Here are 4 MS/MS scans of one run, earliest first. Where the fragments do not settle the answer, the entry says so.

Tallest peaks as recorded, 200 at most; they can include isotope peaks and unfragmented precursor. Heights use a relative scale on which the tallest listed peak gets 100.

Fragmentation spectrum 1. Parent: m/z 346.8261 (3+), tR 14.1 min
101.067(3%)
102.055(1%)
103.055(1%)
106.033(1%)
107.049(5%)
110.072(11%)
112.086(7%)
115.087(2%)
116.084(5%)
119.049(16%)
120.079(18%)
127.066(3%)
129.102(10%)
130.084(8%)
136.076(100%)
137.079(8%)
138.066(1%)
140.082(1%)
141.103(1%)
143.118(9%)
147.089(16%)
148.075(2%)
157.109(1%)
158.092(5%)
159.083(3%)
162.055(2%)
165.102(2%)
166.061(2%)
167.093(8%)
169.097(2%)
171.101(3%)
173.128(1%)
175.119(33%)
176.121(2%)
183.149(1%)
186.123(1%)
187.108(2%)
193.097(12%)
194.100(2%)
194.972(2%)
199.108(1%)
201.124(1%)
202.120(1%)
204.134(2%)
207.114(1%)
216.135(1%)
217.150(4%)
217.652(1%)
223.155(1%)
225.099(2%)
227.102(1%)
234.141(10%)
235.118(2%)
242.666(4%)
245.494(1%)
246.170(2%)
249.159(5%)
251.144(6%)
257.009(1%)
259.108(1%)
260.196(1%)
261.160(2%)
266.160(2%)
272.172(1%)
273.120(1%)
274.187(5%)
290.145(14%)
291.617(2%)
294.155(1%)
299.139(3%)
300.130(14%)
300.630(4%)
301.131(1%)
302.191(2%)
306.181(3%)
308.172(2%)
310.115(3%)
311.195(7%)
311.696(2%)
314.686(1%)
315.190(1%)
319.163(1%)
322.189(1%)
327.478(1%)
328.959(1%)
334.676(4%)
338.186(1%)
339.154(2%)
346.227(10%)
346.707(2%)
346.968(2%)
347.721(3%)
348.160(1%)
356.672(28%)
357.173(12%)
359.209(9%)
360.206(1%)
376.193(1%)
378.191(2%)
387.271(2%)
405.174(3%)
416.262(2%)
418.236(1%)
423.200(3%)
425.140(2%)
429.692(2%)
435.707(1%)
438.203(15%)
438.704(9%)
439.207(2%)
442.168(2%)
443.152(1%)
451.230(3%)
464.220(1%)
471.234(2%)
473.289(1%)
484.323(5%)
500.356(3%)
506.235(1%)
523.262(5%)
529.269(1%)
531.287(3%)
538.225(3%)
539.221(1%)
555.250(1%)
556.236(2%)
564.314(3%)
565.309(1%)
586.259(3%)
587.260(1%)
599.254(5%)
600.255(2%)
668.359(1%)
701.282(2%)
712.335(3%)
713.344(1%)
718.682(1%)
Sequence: YYLH[Carbamidomethyl]DDR (confidence 75%); other (confidence 25%)
Fragment assignments: immonium Y = 136.076, y1 = 175.119, y5²⁺ = 356.672, y6²⁺ = 438.203, y4²⁺ = 300.130, y2 = 290.145, y5²⁺ isotope = 357.173, immonium H = 110.072, y6²⁺ isotope = 438.704, immonium Y isotope = 137.079, immonium R-NH3 = 112.086, y1-NH3 = 158.092, y4 = 599.254, y4²⁺ isotope = 300.630, int YLH[Carbamidomethyl]D = 586.259, y5 = 712.335, int LH[Carbamidomethyl]DD = 538.225, int LH[Carbamidomethyl]D = 423.200, int H[Carbamidomethyl]D = 310.115, a2 = 299.139, y3 = 405.174, y1 isotope = 176.121, y6²⁺ 2nd isotope = 439.207, y4 isotope = 600.255, int H[Carbamidomethyl]DD = 425.140, int LH[Carbamidomethyl] = 308.172, y4-NH3²⁺ = 291.617, y6-NH3²⁺ = 429.692, int YLH[Carbamidomethyl] = 471.234, y1-H2O = 157.109, int YLH[Carbamidomethyl]D isotope = 587.260, y2-NH3 = 273.120, y4²⁺ 2nd isotope = 301.131, y5 isotope = 713.344

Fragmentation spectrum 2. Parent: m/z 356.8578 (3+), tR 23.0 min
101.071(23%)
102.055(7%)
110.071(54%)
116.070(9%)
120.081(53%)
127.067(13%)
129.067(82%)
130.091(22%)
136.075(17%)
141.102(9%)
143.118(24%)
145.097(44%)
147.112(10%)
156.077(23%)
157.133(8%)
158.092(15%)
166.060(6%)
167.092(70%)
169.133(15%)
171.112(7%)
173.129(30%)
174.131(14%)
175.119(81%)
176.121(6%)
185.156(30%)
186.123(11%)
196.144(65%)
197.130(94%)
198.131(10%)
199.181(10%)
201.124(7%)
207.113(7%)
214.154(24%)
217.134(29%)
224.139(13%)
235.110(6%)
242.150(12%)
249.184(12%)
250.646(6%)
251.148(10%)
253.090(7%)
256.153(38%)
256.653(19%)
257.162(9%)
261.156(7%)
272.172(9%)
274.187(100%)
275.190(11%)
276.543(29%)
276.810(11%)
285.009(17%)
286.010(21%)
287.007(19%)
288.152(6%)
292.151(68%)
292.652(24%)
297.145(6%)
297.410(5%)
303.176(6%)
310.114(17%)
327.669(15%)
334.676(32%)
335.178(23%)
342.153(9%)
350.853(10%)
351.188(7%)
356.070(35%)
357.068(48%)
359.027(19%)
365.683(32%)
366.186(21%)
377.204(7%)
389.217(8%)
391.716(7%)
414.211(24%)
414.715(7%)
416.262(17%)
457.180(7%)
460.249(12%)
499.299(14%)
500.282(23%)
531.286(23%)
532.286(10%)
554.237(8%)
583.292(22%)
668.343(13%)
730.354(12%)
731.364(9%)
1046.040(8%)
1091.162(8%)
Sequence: QIPFH[Carbamidomethyl]DVR (confidence 75%); other (confidence 25%)
Fragment assignments: y2 = 274.187, y1 = 175.119, y4²⁺ = 292.151, immonium H = 110.071, immonium F = 120.081, y5²⁺ = 365.683, a2 = 214.154, y4²⁺ isotope = 292.652, y6²⁺ = 414.211, a1 = 101.071, y4 = 583.292, y5²⁺ isotope = 366.186, y1-NH3 = 158.092, b2-H2O = 224.139, y5 = 730.354, b2 = 242.150, y2 isotope = 275.190, parent-H2O³⁺ = 350.853, y2-NH3 = 257.162, y3 = 389.217, int PFH[Carbamidomethyl]D = 554.237, y6²⁺ isotope = 414.715, parent-H2O³⁺ isotope = 351.188, int FH[Carbamidomethyl]D = 457.180, y1 isotope = 176.121

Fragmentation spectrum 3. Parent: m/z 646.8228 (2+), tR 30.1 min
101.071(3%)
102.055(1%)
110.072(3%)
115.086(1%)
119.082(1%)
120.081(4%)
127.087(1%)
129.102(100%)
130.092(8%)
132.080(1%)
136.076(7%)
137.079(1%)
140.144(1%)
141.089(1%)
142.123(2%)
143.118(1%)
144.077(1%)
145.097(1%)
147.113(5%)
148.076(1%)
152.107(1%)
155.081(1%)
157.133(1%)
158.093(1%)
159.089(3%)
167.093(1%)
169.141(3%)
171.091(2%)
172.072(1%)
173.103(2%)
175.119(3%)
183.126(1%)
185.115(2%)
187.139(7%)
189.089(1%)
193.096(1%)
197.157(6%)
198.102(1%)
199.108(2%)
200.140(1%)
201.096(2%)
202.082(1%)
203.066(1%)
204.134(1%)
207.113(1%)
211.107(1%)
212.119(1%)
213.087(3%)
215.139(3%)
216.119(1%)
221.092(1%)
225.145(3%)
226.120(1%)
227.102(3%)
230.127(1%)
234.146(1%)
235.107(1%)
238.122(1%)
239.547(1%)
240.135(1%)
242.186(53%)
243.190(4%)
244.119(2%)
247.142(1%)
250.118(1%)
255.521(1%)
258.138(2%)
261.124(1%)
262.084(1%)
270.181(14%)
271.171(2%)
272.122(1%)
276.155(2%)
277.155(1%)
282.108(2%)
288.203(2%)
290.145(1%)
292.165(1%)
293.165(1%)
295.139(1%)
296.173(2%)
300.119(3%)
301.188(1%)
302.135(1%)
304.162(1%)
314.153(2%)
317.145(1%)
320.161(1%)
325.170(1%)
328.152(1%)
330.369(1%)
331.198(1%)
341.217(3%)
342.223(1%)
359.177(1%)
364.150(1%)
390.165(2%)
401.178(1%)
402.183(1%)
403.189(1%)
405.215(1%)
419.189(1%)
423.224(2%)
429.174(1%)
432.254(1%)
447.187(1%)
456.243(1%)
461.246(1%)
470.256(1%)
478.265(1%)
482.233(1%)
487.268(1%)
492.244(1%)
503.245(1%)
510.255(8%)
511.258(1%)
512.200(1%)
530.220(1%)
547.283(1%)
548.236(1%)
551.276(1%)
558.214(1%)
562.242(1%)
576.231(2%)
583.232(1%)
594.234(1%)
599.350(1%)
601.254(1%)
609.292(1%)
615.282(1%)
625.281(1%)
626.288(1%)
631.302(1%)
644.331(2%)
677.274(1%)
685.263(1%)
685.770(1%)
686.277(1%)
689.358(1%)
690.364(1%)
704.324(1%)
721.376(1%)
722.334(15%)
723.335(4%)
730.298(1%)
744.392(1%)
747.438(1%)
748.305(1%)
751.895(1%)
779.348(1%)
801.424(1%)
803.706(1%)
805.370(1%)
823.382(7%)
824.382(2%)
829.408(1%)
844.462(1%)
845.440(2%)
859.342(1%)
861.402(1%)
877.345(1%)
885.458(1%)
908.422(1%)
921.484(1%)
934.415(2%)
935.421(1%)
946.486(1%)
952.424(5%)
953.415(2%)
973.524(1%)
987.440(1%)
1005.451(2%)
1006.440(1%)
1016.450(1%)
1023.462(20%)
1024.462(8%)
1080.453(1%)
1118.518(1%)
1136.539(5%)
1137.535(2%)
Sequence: [Carbamidomethyl]-VLAETPDSFEK (confidence 85%); other (confidence 15%)
Intensity explained: 66% | Bond coverage: 10 of 10
Fragment assignments: a1 = 129.102, a2 = 242.186, y9 = 1023.462, y6 = 722.334, b2 = 270.181, y9 isotope = 1024.462, y4 = 510.255, y7 = 823.382, y1 = 147.113, y8 = 952.424, y10 = 1136.539, a2 isotope = 243.190, immonium F = 120.081, y6 isotope = 723.335, b3 = 341.217, int PD = 213.087, int PDS = 300.119, y7 isotope = 824.382, y3 = 423.224, int PDSFE = 576.231, y2 = 276.155, int TP = 199.108, y9-H2O = 1005.451, y10 isotope = 1137.535, int PDS-H2O = 282.108, y8-H2O = 934.415, int AET = 302.135, y7-H2O = 805.370, int SF-CO = 207.113, y5 = 625.281, y4 isotope = 511.258, int SF = 235.107, int PDSF = 447.187, immonium E = 102.055, y6-H2O = 704.324, y4-H2O = 492.244, int SFE = 364.150, y2 isotope = 277.155, y9-NH3 = 1006.440, y8-H2O isotope = 935.421, y7-H2O²⁺ = 403.189, y3-H2O = 405.215, int DS = 203.066, b4 = 470.256, b3 isotope = 342.223, y5 isotope = 626.288, int ETP = 328.152

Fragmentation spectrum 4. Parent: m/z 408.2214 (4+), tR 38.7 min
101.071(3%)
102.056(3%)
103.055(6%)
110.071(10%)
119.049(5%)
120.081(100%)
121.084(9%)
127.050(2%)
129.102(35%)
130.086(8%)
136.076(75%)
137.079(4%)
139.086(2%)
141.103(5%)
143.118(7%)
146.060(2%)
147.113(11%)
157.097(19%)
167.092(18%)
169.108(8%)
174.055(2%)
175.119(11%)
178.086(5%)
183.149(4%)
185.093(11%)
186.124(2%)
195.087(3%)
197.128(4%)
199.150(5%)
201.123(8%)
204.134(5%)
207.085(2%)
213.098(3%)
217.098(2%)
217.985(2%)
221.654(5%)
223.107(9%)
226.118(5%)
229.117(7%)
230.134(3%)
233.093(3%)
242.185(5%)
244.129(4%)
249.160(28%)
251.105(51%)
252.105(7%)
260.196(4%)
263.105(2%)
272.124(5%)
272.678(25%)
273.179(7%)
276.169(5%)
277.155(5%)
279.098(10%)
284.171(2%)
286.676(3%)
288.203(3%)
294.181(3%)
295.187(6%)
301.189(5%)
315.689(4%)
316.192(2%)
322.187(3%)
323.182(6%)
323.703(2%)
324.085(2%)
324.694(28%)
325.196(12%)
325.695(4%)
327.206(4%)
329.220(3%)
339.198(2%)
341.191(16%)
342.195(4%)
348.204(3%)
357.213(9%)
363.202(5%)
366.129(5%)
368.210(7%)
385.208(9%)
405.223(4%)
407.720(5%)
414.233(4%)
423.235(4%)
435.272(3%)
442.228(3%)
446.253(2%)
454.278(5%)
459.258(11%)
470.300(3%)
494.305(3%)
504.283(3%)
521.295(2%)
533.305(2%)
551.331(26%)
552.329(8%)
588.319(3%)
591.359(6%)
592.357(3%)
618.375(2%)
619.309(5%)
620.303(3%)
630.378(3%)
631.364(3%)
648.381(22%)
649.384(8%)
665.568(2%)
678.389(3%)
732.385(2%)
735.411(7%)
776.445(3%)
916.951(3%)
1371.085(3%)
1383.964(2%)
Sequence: LKDLFDYSPPLH[Carbamidomethyl]K (confidence 75%); other (confidence 25%)
Fragment assignments: immonium F = 120.081, immonium Y = 136.076, int YS = 251.105, y1-H2O = 129.102, y5²⁺ = 324.694, y4 = 551.331, y5 = 648.381, int SP-CO = 157.097, y2 = 341.191, y5²⁺ isotope = 325.196, int SP = 185.093, y1 = 147.113, immonium H = 110.071, int DY = 279.098, b3 = 357.213, int YS-CO = 223.107, immonium F isotope = 121.084, y5 isotope = 649.384, int DL-CO = 201.123, y4 isotope = 552.329, y1-NH3 = 130.086, y6 = 735.411, int YS isotope = 252.105, int DL = 229.117, y6²⁺ = 368.210, y2-H2O = 323.182, y4²⁺ = 276.169, int DYS = 366.129, y3 = 454.278, b2 = 242.185, immonium Y isotope = 137.079, int KD = 244.129, y5²⁺ 2nd isotope = 325.695, int PLH[Carbamidomethyl] = 405.223, y2 isotope = 342.195, int KDLF = 504.283, b4 = 470.300, a3 = 329.220, y5-NH3 = 631.364, int YS-H2O = 233.093, b3-H2O = 339.198, b6 = 732.385, int FD = 263.105

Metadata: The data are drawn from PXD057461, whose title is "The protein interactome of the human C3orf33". Taxonomy: Homo sapiens. Conditions of this sample: strain: U2OS; material: cells; genotype: stable expression of 3xFlag-tagged C3orf33; treatment: anti-Flag affinity purification; medium: DMEM high glucose with 10% FBS; extract: anti-Flag bead eluate (3xFlag peptide competition). enzyme=trypsin. Instrument: Q Exactive.